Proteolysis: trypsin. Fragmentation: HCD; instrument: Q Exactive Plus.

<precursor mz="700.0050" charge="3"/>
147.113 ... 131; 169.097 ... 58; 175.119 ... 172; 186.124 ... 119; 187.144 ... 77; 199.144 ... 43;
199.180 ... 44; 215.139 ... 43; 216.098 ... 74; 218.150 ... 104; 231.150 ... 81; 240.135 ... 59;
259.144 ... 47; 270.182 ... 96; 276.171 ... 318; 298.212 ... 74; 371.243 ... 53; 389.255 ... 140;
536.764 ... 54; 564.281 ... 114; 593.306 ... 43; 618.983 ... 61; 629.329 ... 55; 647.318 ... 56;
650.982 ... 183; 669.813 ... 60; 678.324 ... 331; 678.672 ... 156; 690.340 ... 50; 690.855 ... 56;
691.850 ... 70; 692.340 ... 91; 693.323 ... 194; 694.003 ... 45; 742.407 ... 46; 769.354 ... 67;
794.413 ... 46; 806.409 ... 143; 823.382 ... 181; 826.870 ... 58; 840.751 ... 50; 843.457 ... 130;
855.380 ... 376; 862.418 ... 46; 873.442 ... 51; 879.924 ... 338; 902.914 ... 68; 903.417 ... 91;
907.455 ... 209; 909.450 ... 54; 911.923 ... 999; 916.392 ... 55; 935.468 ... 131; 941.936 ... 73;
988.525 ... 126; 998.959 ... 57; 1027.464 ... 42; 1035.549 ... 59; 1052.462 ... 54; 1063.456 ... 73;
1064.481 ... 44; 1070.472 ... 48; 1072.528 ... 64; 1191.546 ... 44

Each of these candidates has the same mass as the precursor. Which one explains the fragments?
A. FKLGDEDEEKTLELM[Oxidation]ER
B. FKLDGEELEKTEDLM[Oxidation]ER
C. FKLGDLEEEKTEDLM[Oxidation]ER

FKLGDEDEEKTLELM[Oxidation]ER, labeled A. The matched b and y ions number 16 for A, 8 for B and 8 for C.

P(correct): 0.99
What each peak is:
175.119  y(1)
186.124  b(3)-H2O²⁺
187.144  int(TL-CO)
215.139  int(TL)
259.144  b(2)-NH3
276.171  b(2)
371.243  b(3)-H2O
389.255  b(3)
564.281  y(4)
629.329  y(5)-CH4SO
647.318  y(10)²⁺
650.982  y(16)³⁺
678.672  parent-CH4SO³⁺
690.340  b(6)
693.323  y(5)
694.003  parent-H2O³⁺
742.407  y(6)-CH4SO
769.354  y(12)²⁺
806.409  y(6)
823.382  y(14)-CH4SO²⁺
826.870  y(13)²⁺
843.457  y(7)-CH4SO
855.380  y(14)²⁺
879.924  y(15)-CH4SO²⁺
902.914  y(15)-H2O²⁺
903.417  y(15)-NH3²⁺
907.455  y(7)
911.923  y(15)²⁺
1035.549  y(8)
1063.456  b(9)
1191.546  b(10)